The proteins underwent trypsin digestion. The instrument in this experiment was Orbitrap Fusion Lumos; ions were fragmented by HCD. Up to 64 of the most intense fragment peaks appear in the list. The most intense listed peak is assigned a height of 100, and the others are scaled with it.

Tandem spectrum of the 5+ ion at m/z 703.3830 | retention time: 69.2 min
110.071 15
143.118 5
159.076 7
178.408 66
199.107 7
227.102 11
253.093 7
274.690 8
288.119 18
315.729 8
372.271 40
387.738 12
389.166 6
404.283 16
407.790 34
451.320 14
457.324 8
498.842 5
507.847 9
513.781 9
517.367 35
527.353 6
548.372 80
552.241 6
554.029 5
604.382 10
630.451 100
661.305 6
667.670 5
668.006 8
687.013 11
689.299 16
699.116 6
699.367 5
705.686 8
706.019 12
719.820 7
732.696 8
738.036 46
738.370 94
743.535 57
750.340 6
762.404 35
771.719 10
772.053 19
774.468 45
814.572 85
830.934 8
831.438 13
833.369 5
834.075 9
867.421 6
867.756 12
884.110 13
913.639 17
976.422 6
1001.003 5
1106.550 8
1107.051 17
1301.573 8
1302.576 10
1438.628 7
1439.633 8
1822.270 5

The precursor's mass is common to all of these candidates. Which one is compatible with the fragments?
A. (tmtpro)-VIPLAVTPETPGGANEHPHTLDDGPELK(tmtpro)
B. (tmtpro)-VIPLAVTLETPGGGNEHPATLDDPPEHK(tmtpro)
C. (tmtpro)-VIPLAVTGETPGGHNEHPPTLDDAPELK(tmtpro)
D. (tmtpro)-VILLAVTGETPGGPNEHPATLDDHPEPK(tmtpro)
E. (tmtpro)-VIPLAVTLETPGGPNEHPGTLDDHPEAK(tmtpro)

The peptide is (tmtpro)-VILLAVTGETPGGPNEHPATLDDHPEPK(tmtpro) (D).

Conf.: near certain, 99%
Fragment annotation:
630.451 → b3
738.370 → y18+++ M+1
814.572 → b5
548.372 → y2
743.535 → b4
738.036 → y18+++
774.468 → y4
762.404 → y11++
517.367 → b2
772.053 → y19+++ M+1
288.119 → int. TGE
913.639 → b6
1107.051 → y18++ M+1
404.283 → b1
110.071 → imm. H
451.320 → y1
831.438 → y12++ M+1
706.019 → y17+++ M+1
867.756 → y22+++ M+1
387.738 → y4++
227.102 → int. PE
771.719 → y19+++
513.781 → y6++
705.686 → y17+++
274.690 → y2++
1106.550 → y18++
830.934 → y12++
668.006 → y15+++ M+1
199.107 → int. TP
159.076 → int. TG
253.093 → int. DH
389.166 → int. TGET
552.241 → int. PGGPNE
867.421 → y22+++
667.670 → y15+++
1001.003 → y15++